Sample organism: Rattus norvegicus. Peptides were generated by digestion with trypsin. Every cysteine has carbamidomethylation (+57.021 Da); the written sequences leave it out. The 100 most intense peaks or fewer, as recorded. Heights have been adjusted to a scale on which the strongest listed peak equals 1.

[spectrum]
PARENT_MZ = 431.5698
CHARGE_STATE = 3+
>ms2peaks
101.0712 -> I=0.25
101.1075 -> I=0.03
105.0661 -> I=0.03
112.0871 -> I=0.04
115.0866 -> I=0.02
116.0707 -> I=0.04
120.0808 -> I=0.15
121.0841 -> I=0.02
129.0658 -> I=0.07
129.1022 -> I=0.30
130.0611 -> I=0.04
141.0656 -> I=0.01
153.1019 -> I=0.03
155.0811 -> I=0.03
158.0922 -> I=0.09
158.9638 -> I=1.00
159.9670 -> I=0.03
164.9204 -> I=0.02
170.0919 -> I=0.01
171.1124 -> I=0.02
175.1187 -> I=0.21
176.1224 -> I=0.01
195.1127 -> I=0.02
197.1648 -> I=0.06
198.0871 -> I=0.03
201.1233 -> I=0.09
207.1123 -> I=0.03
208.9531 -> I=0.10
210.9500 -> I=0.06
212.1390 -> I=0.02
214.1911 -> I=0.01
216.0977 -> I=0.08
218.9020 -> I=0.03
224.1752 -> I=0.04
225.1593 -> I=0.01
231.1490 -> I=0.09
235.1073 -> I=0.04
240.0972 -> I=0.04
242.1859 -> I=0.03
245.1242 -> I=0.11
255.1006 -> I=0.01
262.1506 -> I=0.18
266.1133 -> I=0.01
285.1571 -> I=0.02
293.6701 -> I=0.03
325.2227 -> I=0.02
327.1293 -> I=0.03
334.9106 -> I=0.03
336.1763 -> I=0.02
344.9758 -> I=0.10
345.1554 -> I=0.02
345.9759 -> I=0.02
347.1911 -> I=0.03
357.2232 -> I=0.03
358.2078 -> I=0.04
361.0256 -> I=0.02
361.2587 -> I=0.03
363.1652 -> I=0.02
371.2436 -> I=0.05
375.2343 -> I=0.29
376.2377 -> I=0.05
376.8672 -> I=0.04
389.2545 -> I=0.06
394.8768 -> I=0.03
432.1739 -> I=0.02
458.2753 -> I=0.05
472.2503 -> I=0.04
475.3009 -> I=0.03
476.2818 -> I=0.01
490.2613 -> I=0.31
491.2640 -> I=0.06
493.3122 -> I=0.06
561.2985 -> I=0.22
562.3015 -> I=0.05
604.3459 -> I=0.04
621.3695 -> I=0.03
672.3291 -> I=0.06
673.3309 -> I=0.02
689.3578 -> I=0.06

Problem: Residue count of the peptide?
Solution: Residue count: 11.

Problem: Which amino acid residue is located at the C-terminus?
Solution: Arginine, i.e. R.

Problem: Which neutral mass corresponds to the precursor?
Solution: Mass (neutral) 1291.688 Da, computed as (m/z − 1.00728) × 3.

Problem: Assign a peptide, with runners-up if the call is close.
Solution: KIFSQQADLSR (99%)

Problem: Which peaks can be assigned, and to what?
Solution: y_1+ 175.1187; y_2+ 262.1506; y_3+ 375.2343; y_4+ 490.2613; y_5+ 561.2985; y_6+ 689.3578; b_2+ 242.1859; b_3+ 389.2545; b_4+ 476.2818; b_5+ 604.3459; y_1-NH3+ 158.0922; y_2-NH3+ 245.1242; y_3-H2O+ 357.2232; y_3-NH3+ 358.2078; y_4-H2O+ 472.2503; y_6-NH3+ 672.3291; y_6-H2O++ 336.1763; b_2-H2O+ 224.1752; b_2-NH3+ 225.1593; b_3-H2O+ 371.2436; b_4-H2O+ 458.2753; b_5-H2O++ 293.6701; a_1+ 101.1075; a_2+ 214.1911; a_3+ 361.2587; int(SQ-H2O) 198.0871; int(LS) 201.1233; int(FS-CO) 207.1123; int(SQ) 216.0977; int(FS) 235.1073; int(FSQ-H2O) 345.1554; int(FSQ) 363.1652; imm(Q) 101.0712; imm(R-NH3) 112.0871; imm(F) 120.0808; imm(F) M+1 121.0841; y_1+ M+1 176.1224; y_3+ M+1 376.2377; y_4+ M+1 491.2640; y_5+ M+1 562.3015; y_6-NH3+ M+1 673.3309

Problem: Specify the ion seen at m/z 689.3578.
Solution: The peak at m/z 689.3578 comes from y_6+, that is, the last 6 residues (QADLSR), charge 1+.